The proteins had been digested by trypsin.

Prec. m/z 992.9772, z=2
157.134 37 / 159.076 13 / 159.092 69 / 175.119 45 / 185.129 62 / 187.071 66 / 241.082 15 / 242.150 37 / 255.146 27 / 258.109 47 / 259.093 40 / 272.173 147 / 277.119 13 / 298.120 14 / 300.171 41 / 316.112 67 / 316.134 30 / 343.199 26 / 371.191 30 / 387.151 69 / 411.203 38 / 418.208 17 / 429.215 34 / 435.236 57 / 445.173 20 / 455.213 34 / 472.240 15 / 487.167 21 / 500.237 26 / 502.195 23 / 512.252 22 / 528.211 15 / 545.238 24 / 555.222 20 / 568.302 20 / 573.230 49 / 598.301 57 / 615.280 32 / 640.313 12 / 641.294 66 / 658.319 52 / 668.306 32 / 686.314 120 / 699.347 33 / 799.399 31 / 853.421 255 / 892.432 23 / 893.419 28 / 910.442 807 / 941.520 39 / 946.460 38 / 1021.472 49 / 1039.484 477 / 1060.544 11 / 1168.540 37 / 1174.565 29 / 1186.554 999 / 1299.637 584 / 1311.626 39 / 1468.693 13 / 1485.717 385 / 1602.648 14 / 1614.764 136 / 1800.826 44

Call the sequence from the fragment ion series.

The precursor appears at m/z 992.9772 with charge 2+; its neutral mass is 1983.940 Da.

y ladder, read from the C-terminal end, beginning with water plus a proton (19.018):
y1 175.119: +156.101 = R
y2 272.173: +97.054 = P
y3 435.236: +163.063 = Y
y4 598.301: +163.065 = Y
y5 699.347: +101.046 = T
y7 853.421: +154.074 = maybe G + P; order not shown
y8 910.442: +57.021 = G
y9 1039.484: +129.042 = E
y10 1186.554: +147.070 = F
y11 1299.637: +113.083 = L/I
y12 1485.717: +186.080 = W
y13 1614.764: +129.047 = E
y? 1800.826: +186.062 = maybe W, or A + D, or E + G; order not shown
From the final y ion to the full peptide (MH+): 184.12 = maybe A + L/I; order not shown

b series, N-terminal residue first, counted from a proton (1.007):
b2 185.129: +184.122 = maybe A + L/I; order not shown
b3 242.150: +57.021 = G
b4 371.191: +129.041 = E
b5 500.237: +129.046 = E
b6 686.314: +186.077 = W
b7 799.399: +113.085 = L/I
b8 946.460: +147.061 = F

Together the steps give {184.122}GEEWLFEG{154.074}TYYPR, with each open stretch written as its mass. L is written for L/I.

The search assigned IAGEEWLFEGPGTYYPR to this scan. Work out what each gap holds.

IA accounts for the 184.122 gap (calc. 184.121).
PG accounts for the 154.074 gap (calc. 154.074).
Whole peptide: calculated 1983.937 Da, measured 1983.940.

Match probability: 0.99
Ions assigned: y10 (1186.55), y8 (910.44), y11 (1299.64), y9 (1039.48), y12 (1485.72), y7 (853.42), y2 (272.17), y13 (1614.76), b6 (686.31), internal AGEE (387.15), imm. W (159.09), internal GEE (316.11), internal GE (187.07), b2 (185.13), y4 (598.30), y3 (435.24), a6 (658.32), y9-H2O (1021.47), internal AGE (258.11), y1 (175.12), y15 (1800.83), internal WL (300.17), internal EE (259.09), b8 (946.46), internal EWL-H2O (411.20), b3 (242.15), y10-H2O (1168.54), a2 (157.13), internal EWL (429.22), y5 (699.35), b6-H2O (668.31), b7 (799.40), b4 (371.19), y8-NH3 (893.42), y2-NH3 (255.15), a4 (343.20), b5 (500.24), internal GEEW (502.20), y8-H2O (892.43), internal EEW (445.17), y3-NH3 (418.21), a5 (472.24), internal EE-H2O (241.08), internal GT (159.08), y12-NH3 (1468.69), internal FE (277.12)